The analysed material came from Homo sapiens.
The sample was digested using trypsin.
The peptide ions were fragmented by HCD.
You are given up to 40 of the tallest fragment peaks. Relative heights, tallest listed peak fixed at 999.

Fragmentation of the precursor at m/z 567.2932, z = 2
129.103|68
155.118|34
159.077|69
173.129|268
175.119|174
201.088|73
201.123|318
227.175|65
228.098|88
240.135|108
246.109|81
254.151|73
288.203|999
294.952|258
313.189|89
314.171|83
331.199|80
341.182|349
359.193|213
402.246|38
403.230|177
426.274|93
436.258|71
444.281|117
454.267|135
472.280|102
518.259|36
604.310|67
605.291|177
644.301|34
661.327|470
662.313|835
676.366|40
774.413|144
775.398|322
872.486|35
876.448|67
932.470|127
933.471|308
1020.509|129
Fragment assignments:
ion	m/z
y1	175.119
y2	288.203
y3	403.230
y4	518.259
y5	605.291
y6	662.313
y7	775.398
y8	876.448
y9	933.471
y10	1020.509
b2	201.123
b4	359.193
b5	472.280
y6-H2O	644.301
b3-H2O	240.135
b4-H2O	341.182
b5-H2O	454.267
a2	173.129
a4	331.199
a5	444.281
GT internal	159.077
SGT-H2O internal	228.098
SGT internal	246.109
ID: LSGTLGSDN[Deamidated]LR (0.99)
Theoretical neutral mass: 1132.5724 Da
Precursor error: -0.5 ppm
Intensity explained: 74%
Bonds covered: 10 of 10
Source protein: Interferon epsilon (IFNE, Q86WN2)
Stretches of unproven order: none